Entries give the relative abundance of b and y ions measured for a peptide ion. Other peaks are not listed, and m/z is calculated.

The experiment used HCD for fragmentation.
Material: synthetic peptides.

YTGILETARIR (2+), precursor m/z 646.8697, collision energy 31
[
> 175.119 Th / 100 y1
> 265.118 Th / 36 b2
> 288.203 Th / 25 y2
> 308.698 Th / 22 y5++
> 322.140 Th / 56 b3
> 429.761 Th / 18 y7++
> 435.224 Th / 29 b4
> 486.303 Th / 9 y8++
> 514.814 Th / 84 y9++
> 565.338 Th / 52 y10++
> 616.389 Th / 33 y5
> 745.432 Th / 39 y6
> 858.516 Th / 57 y7
> 1005.536 Th / 29 b9
> 1028.621 Th / 32 y9
> 1118.620 Th / 25 b10
]

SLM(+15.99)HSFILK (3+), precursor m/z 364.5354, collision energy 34
[
> 147.113 Th / 100 y1
> 201.123 Th / 15 b2
> 243.112 Th / 3 b4++
> 260.197 Th / 61 y2
> 372.724 Th / 26 y6++
> 373.281 Th / 14 y3
> 446.241 Th / 10 y7++
> 520.349 Th / 11 y4
> 572.250 Th / 7 b5
> 607.381 Th / 34 y5
> 719.318 Th / 4 b6
> 744.440 Th / 17 y6
]

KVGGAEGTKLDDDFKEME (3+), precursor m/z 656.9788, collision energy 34
[
> 148.060 Th / 100 y1
> 228.171 Th / 33 b2
> 279.101 Th / 65 y2
> 285.192 Th / 5 b3
> 342.214 Th / 4 b4
> 408.144 Th / 4 y3
> 413.251 Th / 10 b5
> 471.274 Th / 12 b10++
> 528.788 Th / 17 b11++
> 536.238 Th / 42 y4
> 542.293 Th / 21 b6
> 586.301 Th / 17 b12++
> 599.315 Th / 13 b7
> 635.287 Th / 13 y10++
> 643.815 Th / 27 b13++
> 683.307 Th / 27 y5
> 685.811 Th / 4 y11++
> 700.362 Th / 37 b8
> 717.349 Th / 39 b14++
> 781.396 Th / 10 b15++
> 798.334 Th / 16 y6
> 828.457 Th / 20 b9
> 845.918 Th / 13 b16++
> 871.383 Th / 22 y16++
> 920.917 Th / 11 y17++
> 1028.388 Th / 16 y8
> 1056.568 Th / 6 b11
> 1141.472 Th / 12 y9
> 1269.567 Th / 4 y10
> 1286.622 Th / 4 b13
]